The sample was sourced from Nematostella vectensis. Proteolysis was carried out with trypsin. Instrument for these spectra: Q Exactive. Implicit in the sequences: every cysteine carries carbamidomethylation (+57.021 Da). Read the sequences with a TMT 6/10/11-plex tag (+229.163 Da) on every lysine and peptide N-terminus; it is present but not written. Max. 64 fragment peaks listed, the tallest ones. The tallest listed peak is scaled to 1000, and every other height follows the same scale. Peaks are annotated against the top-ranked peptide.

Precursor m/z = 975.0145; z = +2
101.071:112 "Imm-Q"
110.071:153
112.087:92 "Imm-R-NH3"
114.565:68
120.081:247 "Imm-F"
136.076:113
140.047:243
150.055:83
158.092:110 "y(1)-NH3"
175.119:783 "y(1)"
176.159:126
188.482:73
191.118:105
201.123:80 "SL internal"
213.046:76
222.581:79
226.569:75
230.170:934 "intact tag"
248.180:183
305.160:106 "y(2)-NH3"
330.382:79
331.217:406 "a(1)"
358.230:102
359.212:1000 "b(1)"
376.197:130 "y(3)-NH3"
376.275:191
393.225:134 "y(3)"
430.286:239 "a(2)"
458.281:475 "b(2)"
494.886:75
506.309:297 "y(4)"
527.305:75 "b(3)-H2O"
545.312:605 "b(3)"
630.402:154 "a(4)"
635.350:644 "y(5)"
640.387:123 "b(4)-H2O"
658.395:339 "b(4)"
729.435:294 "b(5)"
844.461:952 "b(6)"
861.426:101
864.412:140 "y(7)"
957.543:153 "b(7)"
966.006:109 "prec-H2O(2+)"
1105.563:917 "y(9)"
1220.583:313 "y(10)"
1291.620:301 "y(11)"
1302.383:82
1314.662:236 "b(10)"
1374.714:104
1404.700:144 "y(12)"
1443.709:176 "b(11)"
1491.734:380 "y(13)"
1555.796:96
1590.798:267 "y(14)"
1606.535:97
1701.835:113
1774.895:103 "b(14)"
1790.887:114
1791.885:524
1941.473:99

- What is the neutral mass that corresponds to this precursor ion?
  By the relation M = (m/z − 1.00728) × 2, M is 1948.014 Da.

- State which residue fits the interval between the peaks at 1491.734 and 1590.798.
  The gap equals 99.064 and corresponds to valine (V), which has a residue mass of 99.068.

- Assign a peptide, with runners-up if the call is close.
  EVSLADLQNDEIAFR [0.99]

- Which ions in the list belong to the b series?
  b1, b2, b3, b4, b5, b6, b7, b10, b11 and b14.

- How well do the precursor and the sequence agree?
  Computed m/z 975.0125, giving +2.0 ppm error.